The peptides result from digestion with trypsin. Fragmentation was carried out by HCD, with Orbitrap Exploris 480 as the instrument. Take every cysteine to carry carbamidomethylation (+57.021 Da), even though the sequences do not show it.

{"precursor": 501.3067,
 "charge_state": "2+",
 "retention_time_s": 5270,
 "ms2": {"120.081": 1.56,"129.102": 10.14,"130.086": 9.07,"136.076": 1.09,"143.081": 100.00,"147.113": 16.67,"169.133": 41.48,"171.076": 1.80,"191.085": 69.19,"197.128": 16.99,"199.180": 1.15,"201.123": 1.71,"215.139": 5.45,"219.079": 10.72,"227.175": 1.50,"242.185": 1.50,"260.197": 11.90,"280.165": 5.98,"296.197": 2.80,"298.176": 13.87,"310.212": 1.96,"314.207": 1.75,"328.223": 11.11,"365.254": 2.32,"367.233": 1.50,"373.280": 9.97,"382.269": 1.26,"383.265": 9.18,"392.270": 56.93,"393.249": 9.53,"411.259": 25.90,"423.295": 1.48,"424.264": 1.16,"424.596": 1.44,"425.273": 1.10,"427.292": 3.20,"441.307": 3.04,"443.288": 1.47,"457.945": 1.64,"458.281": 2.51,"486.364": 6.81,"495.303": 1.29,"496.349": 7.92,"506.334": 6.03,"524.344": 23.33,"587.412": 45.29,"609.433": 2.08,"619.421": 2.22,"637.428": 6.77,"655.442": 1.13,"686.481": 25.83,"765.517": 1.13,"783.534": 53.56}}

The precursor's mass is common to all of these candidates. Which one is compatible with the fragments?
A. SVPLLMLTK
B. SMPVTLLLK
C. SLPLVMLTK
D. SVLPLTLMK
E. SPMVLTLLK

Select B (SMPVTLLLK). Match counts for b and y ions: 1 for A, 9 for B, 4 for C, 1 for D and 5 for E.

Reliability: 99%
Marked peaks: 191.085 a2 | 392.270 y7^2+ | 783.534 y7 | 587.412 y5 | 169.133 PV-CO internal | 411.259 PVTL internal | 686.481 y6 | 524.344 PVTLL internal | 197.128 PV internal | 147.113 y1 | 298.176 PVT internal | 260.197 y2 | 328.223 TLL internal | 219.079 b2 | 129.102 y1-H2O | 373.280 y3 | 383.265 y7-H2O^2+ | 130.086 y1-NH3 | 486.364 y4 | 637.428 PVTLLL internal | 280.165 PVT-H2O internal | 215.139 TL internal | 427.292 VTLL internal | 441.307 TLLL internal | 296.197 VTL-H2O internal | 310.212 TLL-H2O internal | 314.207 VTL internal | 201.123 VT internal | 227.175 LL internal | 242.185 y2-H2O | 199.180 LL-CO internal | 765.517 y7-H2O